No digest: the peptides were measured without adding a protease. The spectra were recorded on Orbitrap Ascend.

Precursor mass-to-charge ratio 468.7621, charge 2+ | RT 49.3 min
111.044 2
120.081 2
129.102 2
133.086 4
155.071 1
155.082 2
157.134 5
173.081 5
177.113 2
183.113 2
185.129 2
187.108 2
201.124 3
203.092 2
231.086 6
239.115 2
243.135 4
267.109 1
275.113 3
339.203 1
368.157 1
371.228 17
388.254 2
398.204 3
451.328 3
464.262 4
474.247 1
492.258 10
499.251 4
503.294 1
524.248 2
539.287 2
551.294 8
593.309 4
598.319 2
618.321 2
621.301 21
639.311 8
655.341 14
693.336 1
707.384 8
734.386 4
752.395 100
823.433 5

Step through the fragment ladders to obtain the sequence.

The precursor is at m/z 468.7621, its charge is 2+, and its neutral mass is 935.510 Da.

y series (read from the C-terminus; start 19.018, water plus a proton):
y(n) 398.204: +379.186 = a gap, not read here
y(n) 499.251: +101.047 = T
y(n) 598.319: +99.068 = V
y(n) 655.341: +57.022 = G
y(n) 752.395: +97.054 = P
y(n) 823.433: +71.038 = A
Whole peptide (MH+) minus the last y ion: 113.08 = L/I

b series, N-terminal end first, starting from the mass of a proton (1.007):
b2 185.129: +184.122 = possibly A + L/I (order not shown)
b4 339.203: +154.074 = possibly G + P (order not shown)

What the steps support is LAPGVT<gap 379.186>; they leave the rest open. Read L as L or I.

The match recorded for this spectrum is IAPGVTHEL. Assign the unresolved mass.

HEL accounts for the 379.186 gap (calc. 379.186).
Calculated mass 935.508 Da; observed 935.510 Da.

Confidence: 99%
What each peak is:
398.204: y3
499.251: y4
598.319: y5
655.341: y6
752.395: y7
823.433: y8
185.129: b2
339.203: b4
243.135: y2-H2O
734.386: y7-H2O
157.134: a2
155.082: int(PG)
183.113: int(VT-H2O)
201.124: int(VT)
239.115: int(TH)
267.109: int(HE)
368.157: int(THE)
492.258: int(PGVTH)
621.301: int(PGVTHE)